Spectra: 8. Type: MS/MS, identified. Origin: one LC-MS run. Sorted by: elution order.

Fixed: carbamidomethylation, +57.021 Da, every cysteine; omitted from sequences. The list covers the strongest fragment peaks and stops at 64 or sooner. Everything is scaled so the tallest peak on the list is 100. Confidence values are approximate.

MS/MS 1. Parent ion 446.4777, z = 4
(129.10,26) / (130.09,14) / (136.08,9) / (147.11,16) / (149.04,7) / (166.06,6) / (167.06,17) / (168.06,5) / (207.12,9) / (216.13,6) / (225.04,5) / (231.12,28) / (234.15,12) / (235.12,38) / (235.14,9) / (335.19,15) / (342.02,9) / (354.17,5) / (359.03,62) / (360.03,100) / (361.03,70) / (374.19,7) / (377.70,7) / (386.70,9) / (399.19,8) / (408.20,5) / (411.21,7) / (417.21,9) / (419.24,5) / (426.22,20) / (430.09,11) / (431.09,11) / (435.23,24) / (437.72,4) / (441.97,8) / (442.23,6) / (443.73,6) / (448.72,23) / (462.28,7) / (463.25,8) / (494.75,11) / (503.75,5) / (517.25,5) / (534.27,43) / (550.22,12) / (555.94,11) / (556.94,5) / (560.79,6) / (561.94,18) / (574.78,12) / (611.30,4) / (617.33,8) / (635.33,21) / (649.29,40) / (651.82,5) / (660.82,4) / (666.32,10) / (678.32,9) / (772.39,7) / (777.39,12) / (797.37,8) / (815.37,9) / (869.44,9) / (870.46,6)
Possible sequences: {"VYRDDKHPHTAQTSK": 0.99}
Mods: none
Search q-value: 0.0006
Organism: Helicobacter pylori
Peak assignments: y(1)-H2O = 129.10 | y(1)-NH3 = 130.09 | immonium Y = 136.08 | y(1) = 147.11 | internal-HP-CO = 207.12 | y(2)-H2O = 216.13 | y(2) = 234.15 | internal-HP = 235.12 | a(2) = 235.14 | y(3) = 335.19 | y(7)-H2O++ = 377.70 | y(7)++ = 386.70 | b(10)+++ = 417.21 | b(3) = 419.24 | y(8)-H2O++ = 426.22 | y(8)++ = 435.23 | p-H2O++++ = 441.97 | p-H2O++++ M+1 = 442.23 | b(7)-H2O++ = 448.72 | y(4) = 463.25 | y(9)-H2O++ = 494.75 | y(9)++ = 503.75 | b(13)+++ = 517.25 | b(4) = 534.27 | internal-YRDD = 550.22 | y(14)+++ = 561.94 | b(9)++ = 574.78 | y(6)-H2O = 617.33 | y(6) = 635.33 | b(5) = 649.29 | b(11)-H2O++ = 651.82 | b(11)++ = 660.82 | y(7) = 772.39 | b(6) = 777.39 | y(8) = 869.44

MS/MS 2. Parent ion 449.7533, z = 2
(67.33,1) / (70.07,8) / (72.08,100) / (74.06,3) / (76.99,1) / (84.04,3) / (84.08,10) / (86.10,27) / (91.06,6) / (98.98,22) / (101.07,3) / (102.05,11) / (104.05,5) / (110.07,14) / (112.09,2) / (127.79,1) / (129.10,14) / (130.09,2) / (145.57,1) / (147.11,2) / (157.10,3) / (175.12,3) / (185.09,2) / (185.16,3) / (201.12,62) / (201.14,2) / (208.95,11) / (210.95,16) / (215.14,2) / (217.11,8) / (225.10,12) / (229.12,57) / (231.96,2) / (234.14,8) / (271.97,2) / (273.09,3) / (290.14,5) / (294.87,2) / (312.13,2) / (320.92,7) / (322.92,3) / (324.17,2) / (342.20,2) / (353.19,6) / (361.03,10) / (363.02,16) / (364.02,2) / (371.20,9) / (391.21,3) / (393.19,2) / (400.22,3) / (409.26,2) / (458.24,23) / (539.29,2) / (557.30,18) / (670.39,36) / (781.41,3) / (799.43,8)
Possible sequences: {"VEIVSHSK": 0.99}
Mods: none
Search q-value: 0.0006
Organism: Helicobacter pylori
Peak assignments: immonium V = 72.08 | immonium E-H2O = 84.04 | immonium K-NH3 = 84.08 | immonium L/I = 86.10 | immonium E = 102.05 | immonium H = 110.07 | y(1)-H2O = 129.10 | y(1)-NH3 = 130.09 | y(1) = 147.11 | a(2) = 201.12 | internal-SH = 225.10 | b(2) = 229.12 | y(2) = 234.14 | internal-SHS = 312.13 | internal-VSH = 324.17 | b(3) = 342.20 | y(3)-H2O = 353.19 | y(3) = 371.20 | y(7)-H2O++ = 391.21 | y(7)++ = 400.22 | y(4) = 458.24 | y(5)-H2O = 539.29 | y(5) = 557.30 | y(6) = 670.39 | y(7) = 799.43

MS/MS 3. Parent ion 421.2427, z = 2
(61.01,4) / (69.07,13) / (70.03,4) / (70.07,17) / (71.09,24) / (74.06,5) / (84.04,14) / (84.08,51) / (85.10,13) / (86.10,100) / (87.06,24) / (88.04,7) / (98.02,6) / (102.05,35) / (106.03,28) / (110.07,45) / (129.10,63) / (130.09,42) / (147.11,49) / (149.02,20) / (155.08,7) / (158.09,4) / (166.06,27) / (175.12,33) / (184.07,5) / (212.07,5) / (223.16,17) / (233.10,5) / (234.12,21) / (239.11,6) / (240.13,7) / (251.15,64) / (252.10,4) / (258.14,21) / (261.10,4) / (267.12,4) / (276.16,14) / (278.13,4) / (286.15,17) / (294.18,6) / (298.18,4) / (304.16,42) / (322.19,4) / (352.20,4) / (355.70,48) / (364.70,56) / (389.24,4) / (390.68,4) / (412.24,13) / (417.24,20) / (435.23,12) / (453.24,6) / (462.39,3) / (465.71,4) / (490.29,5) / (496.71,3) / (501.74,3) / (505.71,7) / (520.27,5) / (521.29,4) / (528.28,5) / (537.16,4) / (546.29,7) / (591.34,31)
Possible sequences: {"LHTTIEK": 0.99}
Mods: none
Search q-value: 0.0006
Organism: Helicobacter pylori
Peak assignments: immonium T = 74.06 | immonium E-H2O = 84.04 | immonium K-NH3 = 84.08 | immonium L/I = 86.10 | immonium E = 102.05 | immonium H = 110.07 | y(1)-H2O = 129.10 | y(1)-NH3 = 130.09 | y(1) = 147.11 | a(2) = 223.16 | internal-HT = 239.11 | b(2) = 251.15 | y(2)-H2O = 258.14 | y(2) = 276.16 | b(3) = 352.20 | y(6)-H2O++ = 355.70 | y(6)++ = 364.70 | y(3) = 389.24 | p-H2O++ = 412.24 | b(4)-H2O = 435.23 | b(4) = 453.24 | y(4) = 490.29 | y(5) = 591.34

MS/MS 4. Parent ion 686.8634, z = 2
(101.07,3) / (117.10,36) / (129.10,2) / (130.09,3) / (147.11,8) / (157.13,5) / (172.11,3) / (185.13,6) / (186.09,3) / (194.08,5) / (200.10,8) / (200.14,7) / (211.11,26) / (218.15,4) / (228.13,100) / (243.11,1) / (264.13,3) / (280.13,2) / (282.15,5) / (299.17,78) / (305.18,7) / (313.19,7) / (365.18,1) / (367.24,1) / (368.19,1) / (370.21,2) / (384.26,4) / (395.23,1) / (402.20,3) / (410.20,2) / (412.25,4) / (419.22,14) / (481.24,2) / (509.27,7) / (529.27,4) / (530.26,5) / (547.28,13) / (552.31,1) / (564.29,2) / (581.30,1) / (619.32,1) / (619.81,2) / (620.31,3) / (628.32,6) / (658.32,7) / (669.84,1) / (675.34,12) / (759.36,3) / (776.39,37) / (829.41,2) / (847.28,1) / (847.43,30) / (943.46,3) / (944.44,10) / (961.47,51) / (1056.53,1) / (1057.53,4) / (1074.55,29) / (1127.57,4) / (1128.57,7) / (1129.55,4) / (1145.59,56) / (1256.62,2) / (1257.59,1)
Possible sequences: {"VQALNATQQNSAK": 0.99}
Mods: none
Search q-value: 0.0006
Peak assignments: immonium Q = 101.07 | y(1)-H2O = 129.10 | y(1)-NH3 = 130.09 | y(1) = 147.11 | internal-AL-CO = 157.13 | internal-QA-CO = 172.11 | internal-AL = 185.13 | internal-NA = 186.09 | internal-QA = 200.10 | a(2) = 200.14 | b(2)-NH3 = 211.11 | y(2) = 218.15 | b(2) = 228.13 | internal-QN = 243.11 | b(3)-NH3 = 282.15 | b(3) = 299.17 | y(3) = 305.18 | internal-QAL = 313.19 | internal-ALNA = 370.21 | a(4) = 384.26 | b(4)-NH3 = 395.23 | y(4)-NH3 = 402.20 | b(4) = 412.25 | y(4) = 419.22 | y(9)++ = 481.24 | b(5)-NH3 = 509.27 | y(5)-H2O = 529.27 | y(5)-NH3 = 530.26 | y(5) = 547.28 | y(12)-H2O++ = 628.32 | y(6)-NH3 = 658.32 | y(6) = 675.34 | y(7)-NH3 = 759.36 | y(7) = 776.39 | y(8)-H2O = 829.41 | y(8) = 847.43 | y(9)-H2O = 943.46 | y(9)-NH3 = 944.44 | y(9) = 961.47 | y(10)-NH3 = 1057.53 | y(10) = 1074.55 | y(11)-NH3 = 1128.57 | y(11) = 1145.59 | y(12)-NH3 = 1256.62

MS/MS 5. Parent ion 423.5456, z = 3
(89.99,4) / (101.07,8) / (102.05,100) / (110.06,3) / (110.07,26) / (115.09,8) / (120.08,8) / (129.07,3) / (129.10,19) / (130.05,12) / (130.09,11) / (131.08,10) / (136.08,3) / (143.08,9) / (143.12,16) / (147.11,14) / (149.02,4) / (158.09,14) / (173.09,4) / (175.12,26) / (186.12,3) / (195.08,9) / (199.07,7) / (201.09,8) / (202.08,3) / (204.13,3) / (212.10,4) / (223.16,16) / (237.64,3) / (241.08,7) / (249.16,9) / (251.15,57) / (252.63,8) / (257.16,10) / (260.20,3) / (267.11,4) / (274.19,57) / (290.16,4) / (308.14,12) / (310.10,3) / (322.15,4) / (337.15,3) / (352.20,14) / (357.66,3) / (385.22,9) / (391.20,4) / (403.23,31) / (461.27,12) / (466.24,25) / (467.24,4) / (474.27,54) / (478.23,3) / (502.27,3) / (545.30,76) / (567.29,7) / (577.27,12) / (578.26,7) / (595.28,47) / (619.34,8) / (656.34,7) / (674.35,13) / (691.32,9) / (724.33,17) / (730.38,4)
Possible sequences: {"HLTNEEAAEVR": 0.99}
Mods: none
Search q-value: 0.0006
Organism: Helicobacter pylori
Peak assignments: immonium E = 102.05 | immonium H = 110.07 | internal-AA-CO = 115.09 | internal-AA = 143.08 | y(1)-NH3 = 158.09 | internal-EA-CO = 173.09 | y(1) = 175.12 | internal-EA = 201.09 | a(2) = 223.16 | y(4)++ = 237.64 | b(2) = 251.15 | y(2)-NH3 = 257.16 | y(2) = 274.19 | b(3) = 352.20 | y(3)-H2O = 385.22 | y(3) = 403.23 | b(4) = 466.24 | y(4) = 474.27 | y(5) = 545.30 | a(5) = 567.29 | b(5)-H2O = 577.27 | b(5) = 595.28 | y(6)-H2O = 656.34 | y(6) = 674.35 | b(6) = 724.33

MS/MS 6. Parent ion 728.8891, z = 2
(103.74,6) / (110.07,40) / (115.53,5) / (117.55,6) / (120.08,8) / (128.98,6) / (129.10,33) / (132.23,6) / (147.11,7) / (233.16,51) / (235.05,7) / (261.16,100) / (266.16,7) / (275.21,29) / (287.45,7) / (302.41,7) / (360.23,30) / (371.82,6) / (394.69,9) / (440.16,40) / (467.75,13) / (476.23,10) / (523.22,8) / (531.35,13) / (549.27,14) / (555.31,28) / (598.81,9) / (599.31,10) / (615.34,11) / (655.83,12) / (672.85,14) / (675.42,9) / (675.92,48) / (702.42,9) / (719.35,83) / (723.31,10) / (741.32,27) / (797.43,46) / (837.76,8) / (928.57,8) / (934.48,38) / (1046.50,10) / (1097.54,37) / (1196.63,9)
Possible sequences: {"LFVYHAENAHKK": 0.99}
Mods: none
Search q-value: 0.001
Organism: Helicobacter pylori
Peak assignments: immonium H = 110.07 | immonium F = 120.08 | y(1)-H2O = 129.10 | y(1) = 147.11 | a(2) = 233.16 | b(2) = 261.16 | internal-HK = 266.16 | y(2) = 275.21 | b(3) = 360.23 | y(8)++ = 467.75 | y(9)++ = 549.27 | y(10)++ = 598.81 | y(10)++ M+1 = 599.31 | b(11)++ = 655.83 | y(7) = 797.43 | y(8) = 934.48 | y(9) = 1097.54 | y(10) = 1196.63

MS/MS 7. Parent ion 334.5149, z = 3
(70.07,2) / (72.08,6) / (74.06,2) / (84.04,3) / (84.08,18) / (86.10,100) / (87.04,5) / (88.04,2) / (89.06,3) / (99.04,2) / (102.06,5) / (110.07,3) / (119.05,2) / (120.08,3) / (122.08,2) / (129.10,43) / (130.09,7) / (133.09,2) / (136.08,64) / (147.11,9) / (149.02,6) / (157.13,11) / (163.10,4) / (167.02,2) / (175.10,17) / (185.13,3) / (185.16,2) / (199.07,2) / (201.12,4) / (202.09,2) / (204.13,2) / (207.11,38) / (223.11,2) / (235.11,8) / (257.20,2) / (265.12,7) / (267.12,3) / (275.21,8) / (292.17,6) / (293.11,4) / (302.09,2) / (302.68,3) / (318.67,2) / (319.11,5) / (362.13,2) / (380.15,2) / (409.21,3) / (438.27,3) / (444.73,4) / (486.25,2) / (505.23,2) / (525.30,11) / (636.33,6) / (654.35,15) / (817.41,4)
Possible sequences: {"LAYESYKK": 0.99}
Mods: none
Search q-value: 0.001
Peak assignments: y(1)++ = 74.06 | immonium E-H2O = 84.04 | immonium K-NH3 = 84.08 | immonium L/I = 86.10 | immonium E = 102.06 | y(1)-H2O = 129.10 | y(1)-NH3 = 130.09 | immonium Y = 136.08 | y(1) = 147.11 | a(2) = 157.13 | b(2) = 185.13 | internal-AY-CO = 207.11 | internal-AY = 235.11 | y(2)-H2O = 257.20 | internal-YE-CO = 265.12 | y(2) = 275.21 | internal-YK = 292.17 | internal-YE = 293.11 | y(5)-H2O++ = 318.67 | internal-YES-H2O = 362.13 | internal-YES = 380.15 | y(6)++ = 409.21 | y(3) = 438.27 | y(7)++ = 444.73 | y(4) = 525.30 | y(5)-H2O = 636.33 | y(5) = 654.35 | y(6) = 817.41

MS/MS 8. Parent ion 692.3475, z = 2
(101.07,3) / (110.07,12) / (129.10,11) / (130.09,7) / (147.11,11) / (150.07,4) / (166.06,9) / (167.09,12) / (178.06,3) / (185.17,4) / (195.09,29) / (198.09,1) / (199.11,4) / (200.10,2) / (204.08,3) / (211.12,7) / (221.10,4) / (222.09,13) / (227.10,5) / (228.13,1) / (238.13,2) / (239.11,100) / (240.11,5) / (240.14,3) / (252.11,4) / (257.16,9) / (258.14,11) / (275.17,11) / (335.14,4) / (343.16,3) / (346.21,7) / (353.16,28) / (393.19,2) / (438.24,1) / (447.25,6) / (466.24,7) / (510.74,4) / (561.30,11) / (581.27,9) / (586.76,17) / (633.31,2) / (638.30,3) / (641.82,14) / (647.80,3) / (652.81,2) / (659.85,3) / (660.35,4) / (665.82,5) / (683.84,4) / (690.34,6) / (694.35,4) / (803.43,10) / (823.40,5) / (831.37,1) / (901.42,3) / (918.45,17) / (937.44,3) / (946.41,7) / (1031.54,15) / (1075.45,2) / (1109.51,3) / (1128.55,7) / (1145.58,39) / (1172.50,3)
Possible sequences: {"THNIDLENTAQK": 0.99}
Mods: none
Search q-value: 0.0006
Organism: Helicobacter pylori
Peak assignments: immonium Q = 101.07 | immonium H = 110.07 | y(1)-H2O = 129.10 | y(1)-NH3 = 130.09 | y(1) = 147.11 | internal-AQ = 200.10 | a(2) = 211.12 | b(2)-H2O = 221.10 | internal-NI = 228.13 | b(2) = 239.11 | internal-HN = 252.11 | y(2)-H2O = 257.16 | y(2)-NH3 = 258.14 | y(2) = 275.17 | b(3)-H2O = 335.14 | internal-NID = 343.16 | y(3) = 346.21 | b(3) = 353.16 | a(4) = 438.24 | y(4) = 447.25 | b(4) = 466.24 | b(9)-H2O++ = 510.74 | y(5) = 561.30 | b(5) = 581.27 | y(11)-NH3++ = 633.31 | y(11)++ = 641.82 | p-NH3++ = 683.84 | y(6) = 690.34 | b(6) = 694.35 | y(7) = 803.43 | b(7) = 823.40 | y(8)-NH3 = 901.42 | y(8) = 918.45 | b(8) = 937.44 | y(9) = 1031.54 | b(10) = 1109.51 | y(10)-NH3 = 1128.55 | y(10) = 1145.58

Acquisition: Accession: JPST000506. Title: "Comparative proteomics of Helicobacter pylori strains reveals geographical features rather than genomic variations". Protease used: trypsin.